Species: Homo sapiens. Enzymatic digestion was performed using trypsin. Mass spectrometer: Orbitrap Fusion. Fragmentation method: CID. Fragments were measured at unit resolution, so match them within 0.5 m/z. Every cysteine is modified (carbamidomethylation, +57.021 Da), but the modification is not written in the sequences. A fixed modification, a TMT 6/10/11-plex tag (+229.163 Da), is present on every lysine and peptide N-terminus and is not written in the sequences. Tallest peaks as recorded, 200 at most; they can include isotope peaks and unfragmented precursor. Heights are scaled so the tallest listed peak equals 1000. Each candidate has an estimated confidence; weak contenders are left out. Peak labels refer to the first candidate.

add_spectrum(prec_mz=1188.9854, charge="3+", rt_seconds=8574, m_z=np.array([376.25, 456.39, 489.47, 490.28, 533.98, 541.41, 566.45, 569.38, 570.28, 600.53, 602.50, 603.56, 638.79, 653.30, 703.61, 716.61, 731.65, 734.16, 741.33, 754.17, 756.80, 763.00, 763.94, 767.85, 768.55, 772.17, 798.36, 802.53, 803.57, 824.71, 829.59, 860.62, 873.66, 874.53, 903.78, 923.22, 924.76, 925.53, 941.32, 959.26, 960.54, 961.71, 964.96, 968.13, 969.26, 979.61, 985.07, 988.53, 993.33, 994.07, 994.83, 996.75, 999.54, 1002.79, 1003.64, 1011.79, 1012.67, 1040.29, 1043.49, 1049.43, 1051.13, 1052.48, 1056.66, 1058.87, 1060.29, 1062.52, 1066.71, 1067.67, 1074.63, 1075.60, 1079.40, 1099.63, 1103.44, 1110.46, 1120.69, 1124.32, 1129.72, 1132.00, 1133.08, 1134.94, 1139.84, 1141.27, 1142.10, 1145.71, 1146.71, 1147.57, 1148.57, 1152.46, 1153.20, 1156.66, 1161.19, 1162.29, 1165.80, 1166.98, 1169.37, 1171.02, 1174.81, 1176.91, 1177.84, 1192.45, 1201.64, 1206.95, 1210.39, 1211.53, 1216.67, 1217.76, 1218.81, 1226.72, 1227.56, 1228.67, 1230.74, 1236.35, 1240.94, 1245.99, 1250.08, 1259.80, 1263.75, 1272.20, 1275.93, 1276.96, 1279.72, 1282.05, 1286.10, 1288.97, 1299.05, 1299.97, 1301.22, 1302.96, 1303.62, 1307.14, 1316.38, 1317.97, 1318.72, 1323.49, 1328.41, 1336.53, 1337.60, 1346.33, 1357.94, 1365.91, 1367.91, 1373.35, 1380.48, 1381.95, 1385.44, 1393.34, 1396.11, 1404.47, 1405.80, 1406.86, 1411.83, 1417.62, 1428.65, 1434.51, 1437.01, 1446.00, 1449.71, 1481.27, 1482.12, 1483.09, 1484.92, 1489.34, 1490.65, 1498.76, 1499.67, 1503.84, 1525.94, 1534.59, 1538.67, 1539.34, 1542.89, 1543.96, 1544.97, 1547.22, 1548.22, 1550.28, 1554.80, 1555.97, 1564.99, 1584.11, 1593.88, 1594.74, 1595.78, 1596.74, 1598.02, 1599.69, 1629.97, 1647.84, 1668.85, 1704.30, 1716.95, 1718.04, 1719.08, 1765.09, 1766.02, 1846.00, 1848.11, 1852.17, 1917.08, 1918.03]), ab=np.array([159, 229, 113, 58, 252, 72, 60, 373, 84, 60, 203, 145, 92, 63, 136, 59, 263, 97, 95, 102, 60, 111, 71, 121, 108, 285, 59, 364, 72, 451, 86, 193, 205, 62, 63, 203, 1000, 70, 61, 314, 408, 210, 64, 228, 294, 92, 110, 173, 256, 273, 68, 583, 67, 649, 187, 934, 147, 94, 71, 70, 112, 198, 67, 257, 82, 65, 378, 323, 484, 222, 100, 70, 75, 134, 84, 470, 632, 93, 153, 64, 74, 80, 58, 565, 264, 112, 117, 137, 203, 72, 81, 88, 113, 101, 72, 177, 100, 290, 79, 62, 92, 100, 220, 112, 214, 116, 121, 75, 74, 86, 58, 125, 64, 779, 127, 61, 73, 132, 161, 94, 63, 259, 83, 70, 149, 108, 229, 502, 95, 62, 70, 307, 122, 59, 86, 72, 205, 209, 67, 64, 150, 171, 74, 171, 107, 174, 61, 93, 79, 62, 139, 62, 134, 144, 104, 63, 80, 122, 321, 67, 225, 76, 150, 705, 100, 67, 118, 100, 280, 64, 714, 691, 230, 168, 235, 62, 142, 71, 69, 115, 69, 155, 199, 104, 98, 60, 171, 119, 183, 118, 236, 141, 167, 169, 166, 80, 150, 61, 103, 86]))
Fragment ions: 376.25 y1+ +K | 489.47 y2+ +L | 602.50 y3+ +L | 731.65 y4+ +E | 802.53 y5+ +A | 873.66 y6+ +A | 960.54 y7+ +S | 1318.72 y11+ | 1250.08 y22++ | 1498.76 y26++ | 456.39 b2+ +LL | 569.38 b3+ +I | 1066.71 b7+ | 533.98 b7++ | 1405.80 b10+ +PLE | 703.61 b10++ | 1647.84 b12+ +EI | 824.71 b12++ | 1719.08 b13+ +A | 1848.11 b14+ +E | 924.76 b14++ | 968.13 b15++ +S | 1011.79 b16++ +S | 1060.29 b17++ +P | 1124.32 b18++ +Q | 1174.81 b19++ +T | 1210.39 b20++ +A | 1245.99 b21++ +A | 1302.96 b22++ +N(deam) | 1482.12 b26++ | 1259.80 b9-NH3+ | 1629.97 b12-H2O+ | 1002.79 b16-H2O++ | 541.41 a3+ | 959.26 y17++ or b15-H2O++ | 570.28 b3+ isotope | 803.57 y5+ isotope | 874.53 y6+ isotope | 961.71 y7+ isotope | 1067.67 b7+ isotope | 1406.86 b10+ isotope
Candidate: LLIPERDPLEEIAESSPQTAAN(deam)SAAELLK 0.60; or LLIPERDPLEEIAESSPQ(deam)TAANSAAELLK 0.25; or LLIPERDPLEEIAESSPQTAANSAAELLK via the M+1 peak 0.05
Source protein: Tensin-3 (TNS3, Q68CZ2) | Neutral mass: 3563.934 Da